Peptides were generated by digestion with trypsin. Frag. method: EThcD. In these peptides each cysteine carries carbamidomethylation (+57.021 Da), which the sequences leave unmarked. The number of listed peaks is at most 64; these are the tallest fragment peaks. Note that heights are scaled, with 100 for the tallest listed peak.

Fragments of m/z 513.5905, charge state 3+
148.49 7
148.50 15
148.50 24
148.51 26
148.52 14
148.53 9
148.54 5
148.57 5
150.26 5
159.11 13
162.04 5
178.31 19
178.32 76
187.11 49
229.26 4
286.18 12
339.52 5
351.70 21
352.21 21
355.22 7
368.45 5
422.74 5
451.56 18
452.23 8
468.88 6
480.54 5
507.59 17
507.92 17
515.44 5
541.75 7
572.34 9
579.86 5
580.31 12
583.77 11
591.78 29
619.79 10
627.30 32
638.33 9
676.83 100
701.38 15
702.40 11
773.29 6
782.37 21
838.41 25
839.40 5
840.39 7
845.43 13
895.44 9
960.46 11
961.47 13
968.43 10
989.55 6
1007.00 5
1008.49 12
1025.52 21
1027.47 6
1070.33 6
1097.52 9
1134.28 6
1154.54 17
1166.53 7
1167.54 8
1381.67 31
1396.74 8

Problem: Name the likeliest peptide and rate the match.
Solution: SVVATPEGSDHGNIR (prob. 99%)

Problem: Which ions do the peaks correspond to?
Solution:
a2: 159.11
b2: 187.11
b3: 286.18
y13³⁺: 451.56
precursor-H2O³⁺: 507.59
precursor-H2O³⁺ 13C: 507.92
c6: 572.34
z5: 580.31
z11²⁺: 583.77
y11²⁺: 591.78
y12²⁺: 627.30
y13²⁺: 676.83
c7: 701.38
z7: 782.37
z8+H: 840.39
c9: 845.43
c10: 960.46
c10 13C: 961.47
z9: 968.43
c11: 1097.52
c12: 1154.54
z11: 1166.53
z11+H: 1167.54
c14: 1381.67